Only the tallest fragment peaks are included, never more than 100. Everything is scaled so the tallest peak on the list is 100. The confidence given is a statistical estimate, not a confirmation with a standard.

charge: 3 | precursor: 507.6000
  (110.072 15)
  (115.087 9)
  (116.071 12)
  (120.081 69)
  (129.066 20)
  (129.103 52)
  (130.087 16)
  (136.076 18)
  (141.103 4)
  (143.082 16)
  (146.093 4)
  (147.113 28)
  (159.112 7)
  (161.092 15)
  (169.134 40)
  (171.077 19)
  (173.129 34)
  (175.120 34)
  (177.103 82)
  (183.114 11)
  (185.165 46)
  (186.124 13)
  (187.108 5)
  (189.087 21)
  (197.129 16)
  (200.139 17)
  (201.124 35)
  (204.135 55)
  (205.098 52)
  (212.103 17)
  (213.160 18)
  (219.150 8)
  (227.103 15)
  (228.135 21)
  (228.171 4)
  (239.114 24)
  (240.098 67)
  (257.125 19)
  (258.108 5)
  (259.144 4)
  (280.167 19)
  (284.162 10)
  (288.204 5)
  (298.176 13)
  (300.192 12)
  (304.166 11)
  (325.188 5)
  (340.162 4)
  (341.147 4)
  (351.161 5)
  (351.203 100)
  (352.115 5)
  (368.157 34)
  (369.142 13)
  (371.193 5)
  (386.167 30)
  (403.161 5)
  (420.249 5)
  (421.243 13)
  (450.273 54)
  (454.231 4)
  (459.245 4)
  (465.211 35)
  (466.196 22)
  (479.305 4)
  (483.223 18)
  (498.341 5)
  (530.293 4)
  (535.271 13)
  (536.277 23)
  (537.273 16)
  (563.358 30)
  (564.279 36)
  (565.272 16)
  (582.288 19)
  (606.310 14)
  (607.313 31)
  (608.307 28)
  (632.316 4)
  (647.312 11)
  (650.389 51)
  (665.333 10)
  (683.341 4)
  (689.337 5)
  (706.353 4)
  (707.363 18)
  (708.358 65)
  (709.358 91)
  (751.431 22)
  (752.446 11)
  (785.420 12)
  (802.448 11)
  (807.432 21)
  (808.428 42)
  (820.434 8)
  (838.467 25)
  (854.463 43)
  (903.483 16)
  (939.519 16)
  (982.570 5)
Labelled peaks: 147.113 = y1 +K | 204.135 = y2 +G | 351.203 = y3 +F | 450.273 = y4 +V | 563.358 = y5 +L | 650.389 = y6 +S | 751.431 = y7 +T | 838.467 = y8 +S | 939.519 = y9 +T | 257.125 = b2 +QQ | 386.167 = b3 +E | 483.223 = b4 +P | 582.288 = b5 +V | 683.341 = b6 +T | 129.103 = y1-H2O | 130.087 = y1-NH3 | 186.124 = y2-H2O | 187.108 = y2-NH3 | 239.114 = b2-H2O | 240.098 = b2-NH3 | 368.157 = b3-H2O | 369.142 = b3-NH3 | 465.211 = b4-H2O | 466.196 = b4-NH3 | 564.279 = b5-H2O | 665.333 = b6-H2O | 280.167 = PVT-H2O internal | 298.176 = PVT internal | 300.192 = SLV internal | 304.166 = VFG internal | 454.231 = QEPV internal | 120.081 = imm. F
Call: QQEPVTSTSLVFGK (90%)
Modifications: none
Theoretical neutral mass: 1519.7882 Da
Share of listed intensity explained: 43%
Protein's organism: Homo sapiens
Observed mass: 1519.778 Da
Residues whose order the peaks leave open: none

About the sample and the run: Source organism: Homo sapiens. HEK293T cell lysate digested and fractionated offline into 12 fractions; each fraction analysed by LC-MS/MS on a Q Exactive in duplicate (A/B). Experimental condition: strain: HEK293T; material: cells; method: Q Exactive, data-dependent MS/MS. Digestion of the proteins employed trypsin. The fragmentation method was HCD.